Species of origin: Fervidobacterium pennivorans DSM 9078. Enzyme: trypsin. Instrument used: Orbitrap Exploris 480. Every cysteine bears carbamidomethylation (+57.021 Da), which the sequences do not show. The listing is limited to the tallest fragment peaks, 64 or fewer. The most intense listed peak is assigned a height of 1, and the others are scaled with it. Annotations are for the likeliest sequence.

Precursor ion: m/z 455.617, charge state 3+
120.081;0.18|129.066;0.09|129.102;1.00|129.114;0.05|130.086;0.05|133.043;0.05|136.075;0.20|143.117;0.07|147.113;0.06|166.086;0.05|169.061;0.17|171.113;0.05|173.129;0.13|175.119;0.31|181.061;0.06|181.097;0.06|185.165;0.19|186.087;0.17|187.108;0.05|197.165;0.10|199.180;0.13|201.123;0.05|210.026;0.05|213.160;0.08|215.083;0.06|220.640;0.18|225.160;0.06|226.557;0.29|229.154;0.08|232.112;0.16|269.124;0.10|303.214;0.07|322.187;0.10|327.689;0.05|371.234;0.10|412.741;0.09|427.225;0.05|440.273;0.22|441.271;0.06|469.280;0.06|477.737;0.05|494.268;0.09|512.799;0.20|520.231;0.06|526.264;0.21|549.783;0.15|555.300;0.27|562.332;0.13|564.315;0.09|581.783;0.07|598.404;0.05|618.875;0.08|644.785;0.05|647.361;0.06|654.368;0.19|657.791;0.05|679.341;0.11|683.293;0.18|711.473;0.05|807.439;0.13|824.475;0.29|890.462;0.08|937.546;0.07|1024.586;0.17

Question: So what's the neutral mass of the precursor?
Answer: The calculation (m/z − 1.00728) × 3 returns 1363.829 Da.

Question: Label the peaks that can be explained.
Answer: y1 (175.119); y2 (303.214); y3 (440.273); y3++ (220.640); y4 (555.300); y5 (654.368); y5++ (327.689); y7 (824.475); y7++ (412.741); y8++ (469.280); y9 (1024.586); y9++ (512.799); y10++ (562.332); y11++ (618.875); b7 (711.473); y7-NH3 (807.439); b2-NH3 (225.160); R immonium (129.114)

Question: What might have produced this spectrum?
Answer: KLVSLGLVDHKR
Confidence in the match: 0.99

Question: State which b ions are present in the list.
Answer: b7.